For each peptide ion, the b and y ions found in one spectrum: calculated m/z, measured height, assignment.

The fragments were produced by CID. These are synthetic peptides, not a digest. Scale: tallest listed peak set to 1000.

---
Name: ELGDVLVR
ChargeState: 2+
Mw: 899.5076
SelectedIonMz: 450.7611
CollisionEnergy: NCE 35
mzs: [175.119, 243.134, 243.674, 274.187, 300.155, 301.187, 329.698, 386.240, 387.271, 415.182, 486.340, 514.251, 601.367, 627.335, 658.388, 726.403, 771.472]
intensities: [293, 55, 55, 574, 3, 3, 54, 16, 1000, 11, 442, 20, 37, 12, 267, 12, 2]
annotation: ["y1", "b2", "y4^2+", "y2", "b3", "y5^2+", "y6^2+", "y7^2+", "y3", "b4", "y4", "b5", "y5", "b6", "y6", "b7", "y7"]

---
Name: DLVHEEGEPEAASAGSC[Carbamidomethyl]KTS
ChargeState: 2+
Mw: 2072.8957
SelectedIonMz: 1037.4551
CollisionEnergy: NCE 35
mzs: [328.187, 335.193, 465.246, 470.214, 495.223, 568.249, 582.255, 583.261, 594.288, 639.277, 639.286, 676.293, 710.314, 718.320, 723.331, 740.815, 746.831, 780.352, 790.347, 797.346, 805.336, 868.383, 870.362, 873.865, 909.395, 923.400, 934.410, 939.420, 979.942, 984.934, 1006.448, 1068.463, 1135.490, 1165.515, 1206.527, 1277.564, 1294.558, 1351.579, 1364.596, 1435.634, 1480.622, 1492.655, 1579.687, 1609.665, 1739.718, 1746.724, 1845.792, 1867.813]
intensities: [6, 9, 104, 2, 49, 3, 119, 26, 191, 126, 126, 3, 119, 3, 253, 3, 19, 95, 14, 295, 8, 178, 16, 696, 915, 165, 38, 195, 226, 412, 90, 22, 151, 1000, 170, 302, 77, 343, 100, 121, 214, 55, 49, 174, 29, 49, 2, 2]
annotation: ["b3", "y3", "b4", "y10^2+", "y4", "b10^2+", "y5", "y12^2+", "b5", "y6", "b12^2+", "y14^2+", "y7", "b14^2+", "b6", "y15^2+", "b15^2+", "b7", "b16^2+", "y8", "y16^2+", "y9", "b17^2+", "y17^2+", "b8", "y18^2+", "b18^2+", "y10", "y19^2+", "b19^2+", "b9", "y11", "b10", "y12", "b11", "b12", "y13", "y14", "b13", "b14", "y15", "b15", "b16", "y16", "b17", "y17", "y18", "b18"]

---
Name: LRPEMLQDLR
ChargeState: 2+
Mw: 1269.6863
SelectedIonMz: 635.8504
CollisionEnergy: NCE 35
mzs: [270.192, 288.203, 314.168, 367.245, 388.210, 403.230, 434.739, 492.253, 496.288, 501.258, 531.289, 579.308, 627.328, 644.373, 740.412, 775.413, 868.471, 904.456, 983.498, 1001.508, 1096.582, 1157.609]
intensities: [45, 581, 4, 4, 3, 9, 6, 8, 37, 30, 9, 14, 70, 13, 10, 46, 18, 4, 1000, 184, 28, 1]
annotation: ["b2", "y2", "b5^2+", "b3", "y6^2+", "y3", "b7^2+", "b8^2+", "b4", "y8^2+", "y4", "y9^2+", "b5", "y5", "b6", "y6", "b7", "y7", "b8", "y8", "b9", "y9"]

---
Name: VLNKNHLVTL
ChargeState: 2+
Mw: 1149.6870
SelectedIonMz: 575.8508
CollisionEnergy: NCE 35
mzs: [213.160, 233.150, 285.174, 327.203, 332.218, 353.703, 410.245, 412.753, 445.302, 455.298, 459.780, 469.775, 510.303, 526.317, 569.341, 582.361, 696.404, 706.399, 819.484, 824.499, 918.552, 938.542, 1019.600, 1051.626]
intensities: [177, 427, 2, 66, 76, 111, 313, 8, 234, 20, 1000, 408, 832, 207, 50, 7, 70, 552, 384, 92, 707, 294, 32, 11]
annotation: ["b2", "y2", "b5^2+", "b3", "y3", "b6^2+", "b7^2+", "y7^2+", "y4", "b4", "b8^2+", "y8^2+", "b9^2+", "y9^2+", "b5", "y5", "y6", "b6", "b7", "y7", "b8", "y8", "b9", "y9"]

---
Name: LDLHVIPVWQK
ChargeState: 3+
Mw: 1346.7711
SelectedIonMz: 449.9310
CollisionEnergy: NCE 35
mzs: [138.089, 147.113, 229.118, 231.129, 240.134, 280.663, 289.668, 329.190, 342.202, 346.211, 385.732, 394.737, 435.266, 444.271, 461.251, 479.261, 503.795, 537.311, 560.319, 560.337, 578.330, 601.340, 617.851, 657.372, 691.414, 770.456, 788.466, 869.524, 887.535, 1006.583, 1073.614, 1119.667]
intensities: [1, 7, 30, 9, 6, 7, 20, 771, 7, 693, 79, 81, 45, 13, 107, 15, 11, 11, 162, 162, 245, 20, 61, 1000, 271, 10, 1, 2, 4, 1, 1, 1]
annotation: ["y2^2+", "y1", "b2", "y3^2+", "b4^2+", "y4^2+", "b5^2+", "y5^2+", "b3", "b6^2+", "y6^2+", "b7^2+", "y7^2+", "b8^2+", "y3", "b4", "y8^2+", "b9^2+", "y4", "y9^2+", "b5", "b10^2+", "y10^2+", "y5", "b6", "y6", "b7", "y7", "b8", "y8", "b9", "y9"]

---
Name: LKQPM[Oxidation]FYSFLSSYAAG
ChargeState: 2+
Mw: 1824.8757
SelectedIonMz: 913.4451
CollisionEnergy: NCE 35
mzs: [370.245, 381.177, 467.298, 468.209, 506.252, 555.241, 614.333, 636.328, 668.325, 723.360, 761.401, 804.892, 815.393, 840.411, 856.903, 875.929, 902.425, 924.465, 1011.497, 1065.489, 1158.565, 1212.557, 1271.649, 1358.681, 1359.593, 1445.713, 1456.645, 1584.704, 1608.777]
intensities: [86, 30, 26, 46, 51, 143, 93, 24, 91, 69, 158, 197, 79, 775, 83, 1000, 134, 166, 120, 62, 201, 35, 314, 142, 89, 96, 161, 60, 49]
annotation: ["b3", "y4", "b4", "y5", "b8^2+", "y6", "b5", "b10^2+", "y7", "b12^2+", "b6", "b13^2+", "y8", "b14^2+", "y15^2+", "b15^2+", "y9", "b7", "b8", "y10", "b9", "y11", "b10", "b11", "y12", "b12", "y13", "y14", "b13"]

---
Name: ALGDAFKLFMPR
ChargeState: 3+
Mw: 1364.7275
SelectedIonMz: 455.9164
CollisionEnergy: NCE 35
mzs: [175.119, 185.128, 202.110, 242.150, 272.172, 275.644, 332.186, 352.192, 357.177, 396.233, 403.212, 408.734, 428.214, 469.768, 482.269, 505.286, 547.789, 550.281, 562.800, 575.282, 596.315, 647.852, 663.365, 703.377, 791.460, 816.461, 938.528, 963.530, 1094.570]
intensities: [31, 1000, 12, 79, 143, 73, 81, 46, 181, 89, 285, 93, 339, 249, 139, 421, 46, 230, 495, 68, 35, 670, 95, 103, 13, 68, 2, 9, 3]
annotation: ["y1", "b2", "y3^2+", "b3", "y2", "y4^2+", "y5^2+", "b7^2+", "b4", "y6^2+", "y3", "b8^2+", "b5", "y7^2+", "b9^2+", "y8^2+", "b10^2+", "y4", "y9^2+", "b6", "b11^2+", "y11^2+", "y5", "b7", "y6", "b8", "y7", "b9", "b10"]